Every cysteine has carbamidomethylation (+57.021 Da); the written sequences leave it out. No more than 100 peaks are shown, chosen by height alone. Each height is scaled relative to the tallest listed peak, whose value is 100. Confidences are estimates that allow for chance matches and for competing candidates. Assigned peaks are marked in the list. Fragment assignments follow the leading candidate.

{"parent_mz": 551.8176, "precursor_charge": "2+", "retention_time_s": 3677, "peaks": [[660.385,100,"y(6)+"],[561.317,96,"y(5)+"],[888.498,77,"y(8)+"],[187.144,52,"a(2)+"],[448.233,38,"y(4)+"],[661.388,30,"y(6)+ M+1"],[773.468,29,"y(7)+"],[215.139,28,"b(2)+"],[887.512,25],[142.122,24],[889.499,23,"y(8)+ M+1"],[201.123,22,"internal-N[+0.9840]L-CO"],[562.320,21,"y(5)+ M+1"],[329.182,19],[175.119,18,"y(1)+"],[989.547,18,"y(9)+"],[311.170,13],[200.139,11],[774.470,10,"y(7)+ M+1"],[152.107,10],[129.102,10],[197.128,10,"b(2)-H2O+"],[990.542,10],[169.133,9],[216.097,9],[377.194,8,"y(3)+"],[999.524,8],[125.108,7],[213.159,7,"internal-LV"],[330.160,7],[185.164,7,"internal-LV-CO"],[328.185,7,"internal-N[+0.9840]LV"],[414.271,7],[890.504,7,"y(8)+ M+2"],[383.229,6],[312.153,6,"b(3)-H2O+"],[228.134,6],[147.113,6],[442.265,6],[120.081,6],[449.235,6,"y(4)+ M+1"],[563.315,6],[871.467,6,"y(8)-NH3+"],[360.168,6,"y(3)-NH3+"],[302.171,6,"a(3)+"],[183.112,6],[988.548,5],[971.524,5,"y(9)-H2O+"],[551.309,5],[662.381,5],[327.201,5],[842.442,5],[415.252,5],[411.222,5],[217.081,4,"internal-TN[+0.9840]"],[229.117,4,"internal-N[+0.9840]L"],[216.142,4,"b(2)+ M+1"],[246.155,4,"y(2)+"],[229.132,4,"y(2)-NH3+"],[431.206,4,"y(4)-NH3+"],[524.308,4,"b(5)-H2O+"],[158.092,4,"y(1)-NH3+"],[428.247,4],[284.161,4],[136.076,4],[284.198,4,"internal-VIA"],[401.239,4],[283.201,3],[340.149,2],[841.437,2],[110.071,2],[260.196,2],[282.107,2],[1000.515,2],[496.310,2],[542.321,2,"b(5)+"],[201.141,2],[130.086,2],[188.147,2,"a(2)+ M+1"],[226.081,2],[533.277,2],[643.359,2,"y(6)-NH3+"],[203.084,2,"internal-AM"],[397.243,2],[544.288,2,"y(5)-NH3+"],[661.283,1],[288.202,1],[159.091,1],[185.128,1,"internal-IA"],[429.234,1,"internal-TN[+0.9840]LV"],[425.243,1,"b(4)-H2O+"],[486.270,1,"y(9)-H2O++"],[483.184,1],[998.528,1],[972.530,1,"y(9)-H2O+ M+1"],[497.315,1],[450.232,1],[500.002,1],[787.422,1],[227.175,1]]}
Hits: {"LTN[+0.9840]LVIAMAR": "98%"}
Molecular formula: C48H87N13O14S
Calculated monoisotopic mass: 1101.6216 Da
Matched intensity: 70%
Bonds covered: 9 of 9
From protein: A-kinase anchor protein 3 (AKAP3, O75969)
Residues: 131-140
Neutral mass: 1101.621 Da

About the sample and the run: Taxon: Homo sapiens. The sample: material: ejaculated spermatozoa. Cleaved with trypsin. Which fragmentation method? HCD.